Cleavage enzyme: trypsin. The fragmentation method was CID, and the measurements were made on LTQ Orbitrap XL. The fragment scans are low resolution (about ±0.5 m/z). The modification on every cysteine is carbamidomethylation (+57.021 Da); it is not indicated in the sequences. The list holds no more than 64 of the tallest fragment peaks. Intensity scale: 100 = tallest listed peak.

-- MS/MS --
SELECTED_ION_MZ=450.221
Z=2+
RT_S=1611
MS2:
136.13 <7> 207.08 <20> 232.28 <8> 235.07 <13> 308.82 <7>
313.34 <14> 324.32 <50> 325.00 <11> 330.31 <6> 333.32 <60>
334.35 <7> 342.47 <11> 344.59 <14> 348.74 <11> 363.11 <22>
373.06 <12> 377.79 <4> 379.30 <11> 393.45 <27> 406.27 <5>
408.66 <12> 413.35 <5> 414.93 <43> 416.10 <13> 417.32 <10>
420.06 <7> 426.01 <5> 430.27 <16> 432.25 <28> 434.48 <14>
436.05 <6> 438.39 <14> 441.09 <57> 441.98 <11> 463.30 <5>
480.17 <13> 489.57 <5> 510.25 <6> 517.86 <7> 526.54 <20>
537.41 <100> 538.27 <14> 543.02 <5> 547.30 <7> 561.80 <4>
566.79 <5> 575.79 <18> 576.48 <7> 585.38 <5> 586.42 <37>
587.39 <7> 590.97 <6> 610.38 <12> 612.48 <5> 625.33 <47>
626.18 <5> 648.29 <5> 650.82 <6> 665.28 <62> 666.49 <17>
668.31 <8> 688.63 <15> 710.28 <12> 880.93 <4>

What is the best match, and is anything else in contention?
YAQGFTGR
Probability correct: 98%
Could also be: none close

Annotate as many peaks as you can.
{"207.08": "a2", "235.07": "b2", "324.32": "y6-H2O++", "333.32": "y6++ or y3", "363.11": "b3", "420.06": "b4", "441.09": "parent-H2O++", "480.17": "y4", "537.41": "y5", "538.27": "y5 13C", "648.29": "y6-NH3", "665.28": "y6", "668.31": "b6"}

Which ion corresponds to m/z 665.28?
It is y6 at m/z 665.28: the last 6 residues (QGFTGR), charge 1+.

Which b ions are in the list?
b2, b3, b4 and b6.

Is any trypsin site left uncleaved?
The peptide contains none.

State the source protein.
Immunoglobulin heavy variable 7-4-1 (IGHV7-4-1, A0A0J9YVY3), residues 79 to 86 (shared; other genes: 1).